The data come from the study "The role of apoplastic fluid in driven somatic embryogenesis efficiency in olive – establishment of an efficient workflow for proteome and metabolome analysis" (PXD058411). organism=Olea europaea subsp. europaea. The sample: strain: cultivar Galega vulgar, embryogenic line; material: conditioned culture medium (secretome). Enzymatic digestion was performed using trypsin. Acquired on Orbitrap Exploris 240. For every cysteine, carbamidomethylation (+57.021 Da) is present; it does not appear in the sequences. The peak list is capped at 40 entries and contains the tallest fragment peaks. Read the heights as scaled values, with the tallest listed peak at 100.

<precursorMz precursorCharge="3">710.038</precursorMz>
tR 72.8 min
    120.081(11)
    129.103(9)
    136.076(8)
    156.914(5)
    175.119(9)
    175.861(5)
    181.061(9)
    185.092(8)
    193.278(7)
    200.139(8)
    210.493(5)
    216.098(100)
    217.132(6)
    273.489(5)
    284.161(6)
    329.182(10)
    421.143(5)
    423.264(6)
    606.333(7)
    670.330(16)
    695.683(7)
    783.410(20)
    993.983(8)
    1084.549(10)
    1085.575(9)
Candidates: {"SQIPSPFSSLSTLISM(+15.99)FAAK": "60%"}
Interpreted peaks:
mz,ion
120.081,F immonium
129.103,y1-H2O
185.092,int PS
200.139,y2-H2O
216.098,b2
329.182,b3
670.330,y6
783.410,y7